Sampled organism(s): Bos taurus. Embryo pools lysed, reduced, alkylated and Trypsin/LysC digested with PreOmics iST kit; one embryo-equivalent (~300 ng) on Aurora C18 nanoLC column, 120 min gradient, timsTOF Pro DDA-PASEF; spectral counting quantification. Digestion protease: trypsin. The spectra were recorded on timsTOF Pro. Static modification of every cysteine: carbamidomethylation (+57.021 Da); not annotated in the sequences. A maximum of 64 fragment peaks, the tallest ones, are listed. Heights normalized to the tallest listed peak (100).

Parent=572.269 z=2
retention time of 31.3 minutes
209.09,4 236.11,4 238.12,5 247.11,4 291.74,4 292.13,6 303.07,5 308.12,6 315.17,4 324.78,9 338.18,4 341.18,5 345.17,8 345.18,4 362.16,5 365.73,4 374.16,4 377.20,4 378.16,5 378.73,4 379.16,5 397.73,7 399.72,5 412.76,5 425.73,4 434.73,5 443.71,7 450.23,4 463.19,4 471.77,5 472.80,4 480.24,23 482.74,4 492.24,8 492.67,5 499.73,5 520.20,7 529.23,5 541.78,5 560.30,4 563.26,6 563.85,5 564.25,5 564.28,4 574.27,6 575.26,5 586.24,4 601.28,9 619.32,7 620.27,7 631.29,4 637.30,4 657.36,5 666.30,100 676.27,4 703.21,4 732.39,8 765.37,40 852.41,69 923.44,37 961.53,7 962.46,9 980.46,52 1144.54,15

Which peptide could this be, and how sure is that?
YGASVGEFADK
Certainty: 99%

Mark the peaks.
b3+ at 292.13 | y3-H2O+ at 315.17 | b4+ at 379.16 | y4+ at 480.24 | precursor-H2O++ at 563.26 | y6+ at 666.30 | y7+ at 765.37 | y8+ at 852.41 | y9+ at 923.44 | y10-H2O+ at 962.46 | y10+ at 980.46

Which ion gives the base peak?
m/z 666.30 = y6+; the last 6 residues (GEFADK), charge 1+.